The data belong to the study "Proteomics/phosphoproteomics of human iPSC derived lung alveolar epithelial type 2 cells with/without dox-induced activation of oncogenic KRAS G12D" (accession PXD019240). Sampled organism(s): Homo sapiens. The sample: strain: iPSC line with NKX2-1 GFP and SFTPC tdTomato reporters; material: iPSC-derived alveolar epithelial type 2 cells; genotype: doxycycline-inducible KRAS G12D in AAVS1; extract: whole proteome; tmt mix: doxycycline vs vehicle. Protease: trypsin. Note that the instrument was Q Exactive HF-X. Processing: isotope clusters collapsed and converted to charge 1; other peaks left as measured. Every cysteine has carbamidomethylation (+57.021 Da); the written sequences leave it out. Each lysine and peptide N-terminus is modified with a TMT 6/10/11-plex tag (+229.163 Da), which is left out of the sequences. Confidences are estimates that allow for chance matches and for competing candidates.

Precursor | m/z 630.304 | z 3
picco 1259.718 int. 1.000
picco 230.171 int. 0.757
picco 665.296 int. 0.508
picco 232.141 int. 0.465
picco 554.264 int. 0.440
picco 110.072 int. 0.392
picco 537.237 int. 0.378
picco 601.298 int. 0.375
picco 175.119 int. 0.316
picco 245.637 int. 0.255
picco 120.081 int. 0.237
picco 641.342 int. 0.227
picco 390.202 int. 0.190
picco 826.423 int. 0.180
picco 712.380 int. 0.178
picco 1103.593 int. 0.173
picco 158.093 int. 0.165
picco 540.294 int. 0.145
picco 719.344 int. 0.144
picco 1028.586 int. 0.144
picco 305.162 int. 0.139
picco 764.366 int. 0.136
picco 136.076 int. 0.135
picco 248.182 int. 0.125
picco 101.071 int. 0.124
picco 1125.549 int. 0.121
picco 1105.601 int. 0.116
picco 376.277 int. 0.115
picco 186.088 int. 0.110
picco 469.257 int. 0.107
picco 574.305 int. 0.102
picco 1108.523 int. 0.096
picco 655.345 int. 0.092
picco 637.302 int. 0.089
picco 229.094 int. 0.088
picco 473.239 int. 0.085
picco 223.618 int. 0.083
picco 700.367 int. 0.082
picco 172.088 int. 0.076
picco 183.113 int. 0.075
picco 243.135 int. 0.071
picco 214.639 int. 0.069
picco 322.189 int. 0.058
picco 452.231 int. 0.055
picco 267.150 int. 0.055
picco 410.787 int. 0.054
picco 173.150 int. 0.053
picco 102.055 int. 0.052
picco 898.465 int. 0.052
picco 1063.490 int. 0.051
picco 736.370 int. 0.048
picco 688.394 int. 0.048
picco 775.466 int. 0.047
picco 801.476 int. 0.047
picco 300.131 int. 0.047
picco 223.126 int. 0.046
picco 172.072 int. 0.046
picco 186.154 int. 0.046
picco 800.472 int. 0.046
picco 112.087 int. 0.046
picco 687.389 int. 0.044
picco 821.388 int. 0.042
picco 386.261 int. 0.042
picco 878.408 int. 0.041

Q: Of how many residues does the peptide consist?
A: It has 15 residues.

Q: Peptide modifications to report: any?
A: Yes, oxidation on M2.

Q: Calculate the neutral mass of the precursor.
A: The value is 1887.890 Da, the product of (m/z − 1.00728) and 3.

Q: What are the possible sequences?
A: CM[Oxidation]QVGGNANATAFFR
Estimated probability: 99%

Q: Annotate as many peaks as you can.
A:
230.171 → intact tag
665.296 → b3
537.237 → b2
601.298 → b3-CH4SO
175.119 → y1
120.081 → Imm-F
641.342 → y5
390.202 → b1
826.423 → y7
712.380 → y6
158.093 → y1-NH3
540.294 → y4
305.162 → y2-NH3
764.366 → b4
101.071 → Imm-Q
1125.549 → y11
469.257 → y3
1108.523 → y11-NH3
637.302 → a3
229.094 → int(GGN)
473.239 → b2-CH4SO
700.367 → b4-CH4SO
322.189 → y2
452.231 → y3-NH3
1063.490 → b8
736.370 → a4
300.131 → int(NAN)
112.087 → Imm-R-NH3
821.388 → b5
878.408 → b6